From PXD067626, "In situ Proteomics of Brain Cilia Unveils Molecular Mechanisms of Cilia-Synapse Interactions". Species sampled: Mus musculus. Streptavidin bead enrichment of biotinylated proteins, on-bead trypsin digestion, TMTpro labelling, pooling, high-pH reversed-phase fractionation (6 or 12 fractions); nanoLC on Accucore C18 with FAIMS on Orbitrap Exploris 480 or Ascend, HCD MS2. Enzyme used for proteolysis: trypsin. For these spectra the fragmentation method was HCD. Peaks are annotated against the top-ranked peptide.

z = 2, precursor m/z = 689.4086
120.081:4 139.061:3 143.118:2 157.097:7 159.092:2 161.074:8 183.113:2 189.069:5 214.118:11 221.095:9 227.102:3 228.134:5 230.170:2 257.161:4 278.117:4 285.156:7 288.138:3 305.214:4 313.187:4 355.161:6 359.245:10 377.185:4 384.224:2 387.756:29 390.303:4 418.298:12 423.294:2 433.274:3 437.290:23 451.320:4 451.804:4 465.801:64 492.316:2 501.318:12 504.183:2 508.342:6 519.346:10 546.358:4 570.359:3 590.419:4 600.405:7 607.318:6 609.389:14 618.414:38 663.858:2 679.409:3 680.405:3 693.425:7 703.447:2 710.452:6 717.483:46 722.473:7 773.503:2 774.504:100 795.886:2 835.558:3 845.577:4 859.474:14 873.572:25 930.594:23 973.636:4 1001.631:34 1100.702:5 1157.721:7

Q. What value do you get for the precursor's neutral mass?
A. In daltons, 1376.803, from (m/z − 1.00728) × 2.

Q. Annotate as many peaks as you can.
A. y2 221.10 | y3 278.12 | y4 377.19 | y10 859.47 | b1 418.30 | b2 519.35 | b3 618.41 | b4 717.48 | b5 774.50 | b6 873.57 | b7 930.59 | b8 1001.63 | b9 1100.70 | b10 1157.72 | b3-H2O 600.41 | a1 390.30 | a3 590.42 | a6 845.58 | a8 973.64 | precursor-H2O++ 680.41 | int. VG 157.10 | int. GM-CO 161.07 | int. GM 189.07 | int. GVG 214.12 | int. VGA 228.13 | int. GVGA 285.16 | int. VGM 288.14 | int. VGVG 313.19 | tag ion 305.21

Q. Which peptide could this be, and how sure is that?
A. (tmtpro)-ITVVGVGAVGMA, probability 0.99

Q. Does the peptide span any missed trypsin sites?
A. Count: 0.

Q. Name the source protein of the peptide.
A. L-lactate dehydrogenase A chain (Ldha, P06151), residues 23 to 34.

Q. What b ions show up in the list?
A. b1, b2, b3, b4, b5, b6, b7, b8, b9 and b10.

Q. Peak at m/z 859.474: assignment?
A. Assignment for m/z 859.474: y10, i.e. the last 10 residues (VVGVGAVGMA), charge 1+.